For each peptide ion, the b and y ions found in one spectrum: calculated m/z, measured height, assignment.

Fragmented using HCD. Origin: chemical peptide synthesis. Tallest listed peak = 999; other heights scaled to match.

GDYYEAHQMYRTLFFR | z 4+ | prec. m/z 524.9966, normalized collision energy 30
	[173.056,191] [b2]
	[175.119,68] [y1]
	[336.119,29] [b3]
	[466.908,220] [y10^3]
	[469.256,24] [y3]
	[490.587,248] [y11^3]
	[501.780,60] [y7^2]
	[533.601,284] [y12^3]
	[567.300,151] [y8^2]
	[587.956,999] [y13^3]
	[631.329,417] [y9^2]
	[642.310,405] [y14^3]
	[699.859,338] [y10^2]
	[735.377,580] [y11^2]
	[799.898,559] [y12^2]
	[881.430,140] [y13^2]

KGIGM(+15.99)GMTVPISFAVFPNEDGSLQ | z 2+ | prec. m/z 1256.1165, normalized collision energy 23
	[147.076,25] [y1]
	[260.160,29] [y2]
	[299.208,10] [b3]
	[404.214,23] [y4]
	[503.265,17] [b5]
	[519.241,49] [y5]
	[648.284,35] [y6]
	[691.327,47] [b7]
	[703.862,22] [b14^2]
	[753.396,30] [b15^2]
	[792.374,39] [b8]
	[826.931,24] [b16^2]
	[859.379,999] [y8]
	[891.443,585] [b9]
	[997.000,28] [b19^2]
	[1006.448,539] [y9]
	[1054.513,29] [b20^2]
	[1083.024,19] [b21^2]
	[1101.579,111] [b11]
	[1105.516,66] [y10]
	[1126.540,62] [b22^2]
	[1176.553,67] [y11]
	[1183.082,105] [b23^2]
	[1188.612,33] [b12]
	[1335.680,47] [b13]
	[1406.717,48] [b14]
	[1410.654,21] [y13]
	[1505.786,132] [b15]
	[1620.790,42] [y15]
	[1652.854,80] [b16]

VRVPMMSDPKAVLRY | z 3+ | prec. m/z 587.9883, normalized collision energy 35
	[182.081,416] [y1]
	[256.177,70] [b2]
	[355.245,59] [b3]
	[375.237,173] [y6^2]
	[423.763,789] [y7^2]
	[451.266,82] [y3]
	[550.335,133] [y4]
	[583.338,115] [b5]
	[621.372,822] [y5]
	[656.349,22] [b12^2]
	[704.360,32] [y12^2]
	[714.379,163] [b6]
	[749.467,245] [y6]
	[801.411,33] [b7]
	[846.520,76] [y7]
	[916.438,999] [b8]

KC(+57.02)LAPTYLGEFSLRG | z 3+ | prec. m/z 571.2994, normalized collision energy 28
	[216.632,3] [y4^2]
	[232.140,37] [y2]
	[285.657,8] [b5^2]
	[289.133,6] [b2]
	[290.166,31] [y5^2]
	[336.181,13] [b6^2]
	[345.224,69] [y3]
	[354.687,10] [y6^2]
	[383.198,12] [y7^2]
	[402.217,25] [b3]
	[417.713,33] [b7^2]
	[432.257,225] [y4]
	[439.740,69] [y8^2]
	[473.254,93] [b4]
	[474.255,74] [b8^2]
	[502.765,49] [b9^2]
	[567.287,14] [b10^2]
	[579.325,372] [y5]
	[620.322,22] [y11^2]
	[640.821,4] [b11^2]
	[671.354,235] [b6]
	[684.337,6] [b12^2]
	[708.367,182] [y6]
	[765.389,999] [y7]
	[834.418,624] [b7]
	[878.473,113] [y8]
	[947.502,51] [b8]
	[1004.523,33] [b9]
	[1133.566,25] [b10]

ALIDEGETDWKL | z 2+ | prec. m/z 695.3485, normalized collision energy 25
	[132.102,32] [y1]
	[185.128,513] [b2]
	[260.197,233] [y2]
	[298.213,143] [b3]
	[413.239,98] [b4]
	[446.276,161] [y3]
	[542.282,75] [b5]
	[561.303,75] [y4]
	[599.304,18] [b6]
	[603.288,352] [y10^2]
	[629.801,36] [b11^2]
	[659.830,62] [y11^2]
	[662.351,132] [y5]
	[728.346,58] [b7]
	[791.393,61] [y6]
	[829.394,27] [b8]
	[848.415,424] [y7]
	[944.421,107] [b9]
	[977.457,287] [y8]
	[1092.484,999] [y9]
	[1130.500,115] [b10]
	[1205.568,597] [y10]
	[1258.595,20] [b11]

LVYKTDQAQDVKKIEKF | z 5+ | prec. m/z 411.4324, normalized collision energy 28
	[166.086,999] [y1]
	[213.160,198] [b2]
	[268.658,38] [y4^2]
	[294.181,201] [y2]
	[297.860,224] [y7^3]
	[396.753,137] [y6^2]
	[423.224,66] [y3]
	[445.254,46] [y11^3]
	[446.287,258] [y7^2]
	[503.800,395] [y8^2]
	[536.308,96] [y4]
	[559.977,240] [y14^3]
	[567.830,284] [y9^2]
	[603.348,397] [y10^2]
	[614.332,326] [y15^3]
	[664.403,136] [y5]
	[667.377,151] [y11^2]
	[724.891,92] [y12^2]
	[775.415,233] [y13^2]
	[792.498,57] [y6]

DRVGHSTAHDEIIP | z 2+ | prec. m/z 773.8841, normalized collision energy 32
	[116.071,29] [y1]
	[229.155,37] [y2]
	[481.234,74] [b9^2]
	[538.747,234] [b10^2]
	[565.284,18] [b5]
	[603.268,999] [b11^2]
	[659.810,496] [b12^2]
	[716.352,105] [b13^2]
	[824.401,39] [b8]
	[961.460,26] [b9]
	[1318.613,23] [b12]

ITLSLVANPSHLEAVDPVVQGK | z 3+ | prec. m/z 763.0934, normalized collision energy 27
	[147.113,21] [y1]
	[204.134,77] [y2]
	[215.139,458] [b2]
	[328.223,28] [b3]
	[332.193,170] [y3]
	[371.708,15] [y7^2]
	[415.255,195] [b4]
	[431.261,91] [y4]
	[528.339,90] [b5]
	[530.330,14] [y5]
	[627.382,565] [y6]
	[646.354,54] [y12^2]
	[688.383,30] [b13^2]
	[689.870,17] [y13^2]
	[698.445,27] [b7]
	[723.901,48] [b14^2]
	[738.396,404] [y14^2]
	[742.409,197] [y7]
	[773.435,12] [b15^2]
	[795.418,319] [y15^2]
	[812.488,18] [b8]
	[830.936,899] [y16^2]
	[830.949,899] [b16^2]
	[841.478,78] [y8]
	[879.475,15] [b17^2]
	[880.471,999] [y17^2]
	[912.515,114] [y9]
	[937.013,397] [y18^2]
	[980.529,718] [y19^2]
	[1037.071,539] [y20^2]
	[1041.557,106] [y10]
	[1042.573,60] [b20^2]
	[1087.594,166] [y21^2]
	[1154.642,62] [y11]
	[1291.700,23] [y12]
	[1475.785,43] [y14]

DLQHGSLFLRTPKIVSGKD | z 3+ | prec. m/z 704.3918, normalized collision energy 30
	[134.045,388] [y1]
	[229.118,392] [b2]
	[262.140,339] [y2]
	[319.161,245] [y3]
	[357.177,208] [b3]
	[406.193,365] [y4]
	[422.250,33] [y8^2]
	[494.236,235] [b4]
	[505.262,186] [y5]
	[551.257,59] [b5]
	[584.317,148] [b10^2]
	[618.346,61] [y6]
	[634.841,71] [b11^2]
	[638.289,61] [b6]
	[680.901,64] [y12^2]
	[737.443,62] [y13^2]
	[747.415,317] [b13^2]
	[780.959,130] [y14^2]
	[803.957,209] [b14^2]
	[809.470,927] [y15^2]
	[843.493,68] [y8]
	[853.491,286] [b15^2]
	[877.999,999] [y16^2]
	[897.007,131] [b16^2]
	[898.442,58] [b8]
	[925.518,223] [b17^2]
	[942.029,248] [y17^2]

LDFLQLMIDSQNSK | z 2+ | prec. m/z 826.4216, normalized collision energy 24
	[147.113,35] [y1]
	[229.118,89] [b2]
	[234.145,61] [y2]
	[348.188,123] [y3]
	[376.187,658] [b3]
	[461.719,3] [y8^2]
	[476.246,67] [y4]
	[489.271,250] [b4]
	[563.278,255] [y5]
	[582.290,59] [y10^2]
	[617.329,400] [b5]
	[638.832,49] [y11^2]
	[678.305,575] [y6]
	[712.366,101] [y12^2]
	[730.413,350] [b6]
	[769.880,3] [y13^2]
	[791.389,671] [y7]
	[861.454,250] [b7]
	[922.430,999] [y8]
	[974.538,110] [b8]
	[1035.514,756] [y9]
	[1089.565,40] [b9]
	[1163.573,436] [y10]
	[1176.597,10] [b10]
	[1276.657,103] [y11]
	[1304.656,9] [b11]
	[1418.698,9] [b12]
	[1423.725,18] [y12]
	[1505.730,8] [b13]
	[1538.752,4] [y13]